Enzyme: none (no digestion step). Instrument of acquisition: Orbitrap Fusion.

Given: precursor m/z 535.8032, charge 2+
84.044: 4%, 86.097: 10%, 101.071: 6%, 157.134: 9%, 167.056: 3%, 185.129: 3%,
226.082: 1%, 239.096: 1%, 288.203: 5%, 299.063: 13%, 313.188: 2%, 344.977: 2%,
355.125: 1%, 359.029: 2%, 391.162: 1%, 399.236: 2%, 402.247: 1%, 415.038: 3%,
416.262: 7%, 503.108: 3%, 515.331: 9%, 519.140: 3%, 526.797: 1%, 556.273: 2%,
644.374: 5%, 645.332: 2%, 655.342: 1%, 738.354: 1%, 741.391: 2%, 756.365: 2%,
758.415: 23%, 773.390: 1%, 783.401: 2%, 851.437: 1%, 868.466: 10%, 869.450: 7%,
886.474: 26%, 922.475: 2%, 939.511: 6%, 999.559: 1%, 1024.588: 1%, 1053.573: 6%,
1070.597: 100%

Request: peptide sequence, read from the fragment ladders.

For precursor m/z 535.8032 and charge 2+: neutral mass 1069.592 Da.

y ladder from the C-terminus, baseline water + proton = 19.018:
y2 288.203: +269.185 = possibly L/I + R (order not shown)
y3 416.262: +128.059 = Q
y4 515.331: +99.069 = V
y5 644.374: +129.043 = E
y6 758.415: +114.041 = N
y7 886.474: +128.059 = Q
y8 999.559: +113.085 = L/I
Remainder from the last y ion to MH+: 71.04 = A

Starting from a proton (1.007), the b series reads from the N-terminus:
b2 185.129: +184.122 = possibly A + L/I (order not shown)
b3 313.188: +128.059 = Q
b5 556.273: +243.085 = possibly D + Q, or E + N, or G + W (order not shown)
b6 655.342: +99.069 = V
b7 783.401: +128.059 = Q
b8 939.511: +156.110 = R
End of the b ladder to MH+ - H2O: 113.08 = L/I

The match is ALQNEVQRL (calculated mass 1069.588 Da). The ladders do not distinguish L from I.

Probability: 0.99
Interpreted peaks: 288.203 = y2 +RL, 416.262 = y3 +Q, 515.331 = y4 +V, 644.374 = y5 +E, 758.415 = y6 +N, 886.474 = y7 +Q, 999.559 = y8 +L, 185.129 = b2 +AL, 313.188 = b3 +Q, 556.273 = b5 +NE, 655.342 = b6 +V, 783.401 = b7 +Q, 939.511 = b8 +R, 399.236 = y3-17, 741.391 = y6-17, 868.466 = y7-18, 869.450 = y7-17, 922.475 = b8-17, 157.134 = a2, 526.797 = p-18^2, 1070.597 = p, 84.044 = imm(E-18), 86.097 = imm(L/I), 101.071 = imm(Q)